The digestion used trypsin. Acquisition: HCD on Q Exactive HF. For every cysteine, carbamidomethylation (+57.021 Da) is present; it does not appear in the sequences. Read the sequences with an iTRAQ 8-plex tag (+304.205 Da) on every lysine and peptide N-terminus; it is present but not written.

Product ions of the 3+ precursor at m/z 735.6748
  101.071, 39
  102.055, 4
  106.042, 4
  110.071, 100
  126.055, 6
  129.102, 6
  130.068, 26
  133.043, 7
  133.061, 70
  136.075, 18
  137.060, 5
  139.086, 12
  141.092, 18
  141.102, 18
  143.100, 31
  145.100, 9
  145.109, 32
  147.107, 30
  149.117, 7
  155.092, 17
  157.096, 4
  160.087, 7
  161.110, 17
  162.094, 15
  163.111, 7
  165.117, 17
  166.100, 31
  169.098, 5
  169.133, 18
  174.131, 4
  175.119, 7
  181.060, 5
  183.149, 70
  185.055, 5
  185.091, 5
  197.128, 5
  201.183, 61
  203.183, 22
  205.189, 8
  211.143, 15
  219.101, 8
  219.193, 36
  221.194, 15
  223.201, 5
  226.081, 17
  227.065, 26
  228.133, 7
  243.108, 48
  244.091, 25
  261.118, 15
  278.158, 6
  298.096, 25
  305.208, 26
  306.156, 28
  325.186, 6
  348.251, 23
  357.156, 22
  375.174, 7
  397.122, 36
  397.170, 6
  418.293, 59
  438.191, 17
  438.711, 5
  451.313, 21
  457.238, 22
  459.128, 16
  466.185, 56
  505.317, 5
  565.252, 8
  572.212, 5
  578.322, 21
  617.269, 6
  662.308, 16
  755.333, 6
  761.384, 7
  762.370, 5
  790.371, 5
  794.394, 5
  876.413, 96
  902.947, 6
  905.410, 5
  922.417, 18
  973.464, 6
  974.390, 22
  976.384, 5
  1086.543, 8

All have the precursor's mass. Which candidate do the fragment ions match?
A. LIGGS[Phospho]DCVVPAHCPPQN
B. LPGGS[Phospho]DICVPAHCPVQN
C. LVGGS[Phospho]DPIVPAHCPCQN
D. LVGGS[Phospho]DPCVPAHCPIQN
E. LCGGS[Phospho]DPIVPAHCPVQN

Final answer: E, LCGGS[Phospho]DPIVPAHCPVQN. Matched b and y ions per candidate: 3 for A, 6 for B, 3 for C, 3 for D and 8 for E.

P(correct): 0.99
Annotation: H immonium (110.071), b6-H3PO4 (876.413), y1 (133.061), b1 (418.293), int PAHC (466.185), y2-H2O (243.108), Q immonium (101.071), int PAH (306.156), whole tag (305.208), y2-NH3 (244.091), y4 (457.238), b6 (974.390), int CPV (357.156), b2 (578.322), y8 (922.417), int PAHCPV (662.308), y2 (261.118), b8-H3PO4 (1086.543), b5-H3PO4 (761.384), C(cam) immonium (133.043), b7-H3PO4 (973.464), int PVQ (325.186), y5 (617.269)